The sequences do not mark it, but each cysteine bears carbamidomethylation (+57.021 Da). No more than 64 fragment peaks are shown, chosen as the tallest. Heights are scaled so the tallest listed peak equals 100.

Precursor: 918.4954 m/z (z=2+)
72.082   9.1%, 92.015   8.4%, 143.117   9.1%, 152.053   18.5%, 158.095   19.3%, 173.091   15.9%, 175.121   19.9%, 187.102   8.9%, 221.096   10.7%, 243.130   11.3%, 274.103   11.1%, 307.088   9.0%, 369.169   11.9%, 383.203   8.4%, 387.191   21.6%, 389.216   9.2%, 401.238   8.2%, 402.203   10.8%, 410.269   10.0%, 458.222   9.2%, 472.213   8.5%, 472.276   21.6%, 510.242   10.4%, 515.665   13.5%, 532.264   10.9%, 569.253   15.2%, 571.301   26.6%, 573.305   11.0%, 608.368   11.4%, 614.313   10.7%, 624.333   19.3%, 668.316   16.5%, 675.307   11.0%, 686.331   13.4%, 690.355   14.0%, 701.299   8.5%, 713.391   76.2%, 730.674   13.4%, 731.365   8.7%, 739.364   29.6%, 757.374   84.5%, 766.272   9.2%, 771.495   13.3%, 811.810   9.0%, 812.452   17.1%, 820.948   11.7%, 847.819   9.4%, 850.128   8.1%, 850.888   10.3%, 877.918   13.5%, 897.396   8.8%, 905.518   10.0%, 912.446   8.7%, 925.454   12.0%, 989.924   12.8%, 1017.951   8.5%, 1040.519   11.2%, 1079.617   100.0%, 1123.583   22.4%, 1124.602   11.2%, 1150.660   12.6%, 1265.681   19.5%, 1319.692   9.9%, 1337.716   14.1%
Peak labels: 72.082 (imm V), 143.117 (a2), 158.095 (y1-NH3), 175.121 (y1), 387.191 (b4), 389.216 (y3), 571.301 (b6), 624.333 (y13-H2O++), 668.316 (b7-H2O), 686.331 (b7), 713.391 (y7), 739.364 (b8-H2O), 757.374 (b8), 812.452 (y8), 925.454 (b10), 1079.617 (y11), 1123.583 (b12), 1150.660 (y12), 1265.681 (y13), 1319.692 (y14-NH3)
Candidate: AVSELADAPAVVPVGAVDR
Chance of being right: 0.99
Mods: none
Elemental formula: C80H134N22O27
Calculated mass: 1834.9789 Da
Mass error: -1.4 ppm
Share of listed intensity explained: 53%
Cleavages seen: 9 of 18
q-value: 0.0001
Protein match: Beta-lactamase (gloB, I3R4U4)
Precursor neutral mass: 1834.976 Da

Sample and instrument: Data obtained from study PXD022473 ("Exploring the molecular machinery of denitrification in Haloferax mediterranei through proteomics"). Sample origin: Haloferax mediterranei ATCC 33500. Experimental condition: strain: R-4 (ATCC 33500); material: membrane fraction (detergent micelles); genotype: wild type; treatment: anaerobic with 50 mM nitrate (denitrifying); time: 6 days anaerobic incubation; medium: 20% salt water with 0.5% yeast extract; extract: Triton X-100 solubilised membrane proteins; method: reversed-phase peptide LC, positive ESI QTOF, Auto MS/MS. The protease here was trypsin. Fragmentation = CID.